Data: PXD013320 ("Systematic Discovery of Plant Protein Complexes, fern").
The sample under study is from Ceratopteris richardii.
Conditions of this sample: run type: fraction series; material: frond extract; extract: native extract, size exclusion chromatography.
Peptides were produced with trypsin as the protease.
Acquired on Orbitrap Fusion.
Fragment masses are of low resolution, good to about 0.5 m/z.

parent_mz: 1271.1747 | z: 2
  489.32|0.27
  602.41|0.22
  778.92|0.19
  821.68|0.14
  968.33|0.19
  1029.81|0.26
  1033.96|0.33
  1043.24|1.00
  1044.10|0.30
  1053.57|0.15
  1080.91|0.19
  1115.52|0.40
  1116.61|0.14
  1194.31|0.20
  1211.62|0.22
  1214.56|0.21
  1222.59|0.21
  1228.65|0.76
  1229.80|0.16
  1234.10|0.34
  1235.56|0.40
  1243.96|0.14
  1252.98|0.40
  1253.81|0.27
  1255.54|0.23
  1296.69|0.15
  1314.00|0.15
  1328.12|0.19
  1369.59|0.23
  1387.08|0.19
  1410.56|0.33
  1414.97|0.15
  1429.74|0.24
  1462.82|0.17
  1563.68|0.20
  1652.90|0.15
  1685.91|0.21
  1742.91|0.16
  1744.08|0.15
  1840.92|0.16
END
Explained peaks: y5 489.32, y6 602.41, y15++ 778.92, y21++ 1043.24, y11 1115.52, y11 isotope 1116.61, y12-NH3 1211.62, b12 1214.56, y12 1228.65, y12 isotope 1229.80, b13-NH3 1296.69, y16 1685.91, y17 1742.91, y17 isotope 1744.08, b18 1840.92
Likeliest peptide: LTLEPSTGGEQTVLEADVVLVSAGR 0.90
Modified residues: none | Calculated monoisotopic mass: 2540.3334 Da | Mass error: +0.6 ppm | Matched intensity: 43% | Stretches of unproven order: L1-E4, P5-G8, Q11-T12, E15-V18, V21-R25